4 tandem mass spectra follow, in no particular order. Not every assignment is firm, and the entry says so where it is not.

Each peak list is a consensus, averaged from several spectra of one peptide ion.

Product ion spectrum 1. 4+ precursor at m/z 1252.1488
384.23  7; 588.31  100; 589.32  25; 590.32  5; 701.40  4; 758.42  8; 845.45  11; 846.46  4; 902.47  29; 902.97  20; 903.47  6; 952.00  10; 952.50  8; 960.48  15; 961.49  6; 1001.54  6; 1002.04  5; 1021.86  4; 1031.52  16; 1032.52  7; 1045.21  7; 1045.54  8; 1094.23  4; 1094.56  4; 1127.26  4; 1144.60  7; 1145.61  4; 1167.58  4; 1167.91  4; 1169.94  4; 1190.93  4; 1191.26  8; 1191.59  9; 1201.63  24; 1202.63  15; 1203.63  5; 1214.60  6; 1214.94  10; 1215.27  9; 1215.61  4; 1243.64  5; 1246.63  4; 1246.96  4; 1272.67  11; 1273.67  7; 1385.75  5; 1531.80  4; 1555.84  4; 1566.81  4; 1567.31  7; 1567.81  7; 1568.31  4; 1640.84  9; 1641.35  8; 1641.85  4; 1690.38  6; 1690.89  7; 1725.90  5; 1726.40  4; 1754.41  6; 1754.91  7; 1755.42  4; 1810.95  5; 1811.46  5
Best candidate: N[Deamidated]GVLVYFQGQFIHYPAKPVSVVDTTGAGDAFVAGLLAGLADSGIPTNTR
Est. probability: 90%
Other contenders: -
Calculated monoisotopic mass: 5004.5662 Da | Residues whose order the peaks leave open: N1-D29, P45-R49
Fragment matches:
588.31: y5
589.32: y5 13C
701.40: y6
758.42: y7
845.45: y8
846.46: y8 13C
960.48: y9
1031.52: y10
1032.52: y10 13C
1144.60: y11
1145.61: y11 13C
1201.63: y12
1202.63: y12 13C
1272.67: y13
1273.67: y13 13C
1385.75: y14
1531.80: b29²⁺
1555.84: y16
1567.31: b30²⁺
1640.84: b31²⁺
1690.38: b32²⁺
1754.41: b34²⁺

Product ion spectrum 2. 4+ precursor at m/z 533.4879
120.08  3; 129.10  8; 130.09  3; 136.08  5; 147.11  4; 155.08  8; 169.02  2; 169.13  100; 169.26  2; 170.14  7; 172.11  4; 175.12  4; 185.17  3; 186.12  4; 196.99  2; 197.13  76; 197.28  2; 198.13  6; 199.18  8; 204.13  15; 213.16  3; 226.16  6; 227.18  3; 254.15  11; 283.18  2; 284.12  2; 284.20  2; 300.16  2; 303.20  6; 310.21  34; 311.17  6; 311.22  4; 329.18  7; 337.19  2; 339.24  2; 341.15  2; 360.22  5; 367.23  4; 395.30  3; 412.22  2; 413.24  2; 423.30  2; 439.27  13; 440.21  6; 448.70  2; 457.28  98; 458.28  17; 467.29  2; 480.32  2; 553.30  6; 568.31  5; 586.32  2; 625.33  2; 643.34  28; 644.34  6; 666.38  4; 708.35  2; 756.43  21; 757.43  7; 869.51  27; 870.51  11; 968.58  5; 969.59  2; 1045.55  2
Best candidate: PEFAGHAADMYLEGSDQHR
Est. probability: 90%
Other contenders: -
Calculated monoisotopic mass: 2129.9225 Da | Residues whose order the peaks leave open: P1-D9, M10-H18
Fragment matches:
120.08: imm F
136.08: imm Y
175.12: y1
199.18: a2
423.30: y3-NH3
448.70: b9²⁺
643.34: b12-H2O²⁺

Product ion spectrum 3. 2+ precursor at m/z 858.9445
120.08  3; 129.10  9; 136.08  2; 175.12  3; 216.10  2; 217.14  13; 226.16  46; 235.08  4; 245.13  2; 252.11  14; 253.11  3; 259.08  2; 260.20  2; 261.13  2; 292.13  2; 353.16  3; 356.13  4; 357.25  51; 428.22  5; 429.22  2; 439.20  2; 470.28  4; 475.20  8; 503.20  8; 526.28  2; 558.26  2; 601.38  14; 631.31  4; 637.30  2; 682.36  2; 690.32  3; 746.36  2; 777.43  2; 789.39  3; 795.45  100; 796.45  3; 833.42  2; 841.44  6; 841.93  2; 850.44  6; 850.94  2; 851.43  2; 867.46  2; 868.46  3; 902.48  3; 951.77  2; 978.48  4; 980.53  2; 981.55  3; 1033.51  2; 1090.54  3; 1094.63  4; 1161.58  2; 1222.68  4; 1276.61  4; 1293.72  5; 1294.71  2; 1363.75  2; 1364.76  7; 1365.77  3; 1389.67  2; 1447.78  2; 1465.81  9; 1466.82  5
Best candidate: NHTAAQLIN[Deamidated]GFNFLR
Est. probability: 75%
Other contenders: NHTAAQLINGFN[Deamidated]FLR (prob. 15%)
Fragment matches under the best match:
120.08: imm F
175.12: y1
235.08: b2-NH3
252.11: b2
353.16: b3
868.46: y7
981.55: y8
1094.63: y9
1222.68: y10
1276.61: y11-NH3
1293.72: y11
1294.71: y11 13C
1364.76: y12
1365.77: y12 13C
1447.78: y13-H2O
1465.81: y13
1466.82: y13 13C

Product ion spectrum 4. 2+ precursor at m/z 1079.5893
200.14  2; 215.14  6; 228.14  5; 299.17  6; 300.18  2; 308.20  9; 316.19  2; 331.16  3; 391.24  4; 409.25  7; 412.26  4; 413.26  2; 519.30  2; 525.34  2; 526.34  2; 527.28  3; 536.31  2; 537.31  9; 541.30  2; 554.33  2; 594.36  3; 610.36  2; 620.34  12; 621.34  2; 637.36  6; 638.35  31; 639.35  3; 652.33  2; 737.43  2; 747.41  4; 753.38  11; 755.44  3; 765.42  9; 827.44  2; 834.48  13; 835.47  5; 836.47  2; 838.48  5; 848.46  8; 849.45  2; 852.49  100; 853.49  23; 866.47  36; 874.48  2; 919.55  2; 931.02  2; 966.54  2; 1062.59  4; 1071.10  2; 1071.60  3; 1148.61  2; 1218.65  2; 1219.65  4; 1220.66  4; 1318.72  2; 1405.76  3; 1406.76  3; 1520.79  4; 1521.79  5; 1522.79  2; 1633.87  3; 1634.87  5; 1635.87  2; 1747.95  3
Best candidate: NLALLLDSVAN[Deamidated]DKAALTATSR
Est. probability: 60%
Other contenders: NLALLLDSVANDKAALTATSR[Deamidated] (prob. 35%)
Fragment matches under the best match:
200.14: a2
228.14: b2
299.17: b3
412.26: b4
525.34: b5
620.34: b6-H2O
638.35: b6
639.35: b6 13C
753.38: b7
1148.61: y11
1219.65: y12
1220.66: y12 13C
1318.72: y13
1405.76: y14
1406.76: y14 13C
1520.79: y15
1633.87: y16

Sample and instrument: Organism of origin: Escherichia coli. Fragmentation by HCD. MS2 resolution: low (0.5 m/z tolerance).